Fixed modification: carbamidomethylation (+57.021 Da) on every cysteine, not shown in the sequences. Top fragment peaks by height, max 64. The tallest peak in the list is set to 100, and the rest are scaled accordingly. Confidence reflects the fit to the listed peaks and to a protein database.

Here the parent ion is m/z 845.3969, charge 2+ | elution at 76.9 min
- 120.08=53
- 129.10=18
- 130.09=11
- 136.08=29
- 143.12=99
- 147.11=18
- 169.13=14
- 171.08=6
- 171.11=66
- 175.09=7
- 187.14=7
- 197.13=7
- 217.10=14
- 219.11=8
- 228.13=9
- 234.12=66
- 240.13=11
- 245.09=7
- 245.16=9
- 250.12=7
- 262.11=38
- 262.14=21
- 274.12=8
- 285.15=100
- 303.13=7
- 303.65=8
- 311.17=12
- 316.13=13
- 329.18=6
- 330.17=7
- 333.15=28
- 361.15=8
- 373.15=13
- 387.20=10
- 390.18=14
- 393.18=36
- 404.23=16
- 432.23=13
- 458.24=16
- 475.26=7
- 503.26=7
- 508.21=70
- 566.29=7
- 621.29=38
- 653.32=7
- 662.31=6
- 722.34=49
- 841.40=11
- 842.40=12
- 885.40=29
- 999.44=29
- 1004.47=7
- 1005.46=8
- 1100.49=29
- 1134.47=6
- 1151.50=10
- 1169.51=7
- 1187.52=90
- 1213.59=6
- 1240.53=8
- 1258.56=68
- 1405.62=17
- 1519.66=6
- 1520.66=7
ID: GINFASTNYTIDMDK
Est. probability: 0.99
Not ruled out: none close
Modified residues: none
Molecular formula: C73H112N18O26S
Calculated monoisotopic mass: 1688.7716 Da
Explained intensity: 72%
Bonds covered: 13 of 14
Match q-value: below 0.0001
Neutral mass: 1688.779 Da
Stretches of unproven order: G1-I2
Peak assignments: 285.15: b3, 143.12: a2, 1187.52: y10, 508.21: y4, 1258.56: y11, 171.11: b2, 120.08: imm F, 722.34: y6, 621.29: y5, 393.18: y3, 1100.49: y9, 885.40: y7, 999.44: y8, 136.08: imm Y, 333.15: internal NFA, 262.14: y2, 147.11: y1, 129.10: y1-H2O, 1405.62: y12, 404.23: a4, 432.23: b4, 130.09: y1-NH3, 228.13: internal IN, 1240.53: y11-H2O, 219.11: internal FA, 1169.51: y10-H2O, 475.26: a5, 1520.66: y13 isotope, 303.13: internal STN, 503.26: b5, 1519.66: y13

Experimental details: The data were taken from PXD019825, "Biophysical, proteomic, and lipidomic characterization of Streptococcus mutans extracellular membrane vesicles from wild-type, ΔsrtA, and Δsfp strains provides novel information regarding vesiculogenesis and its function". The sample derives from Streptococcus mutans serotype C. Sample details: material: cytoplasmic membrane; medium: Terleckyj defined medium; genotype: wild type. Proteins were subjected to digestion with trypsin. The mass spectrometer was Q Exactive HF.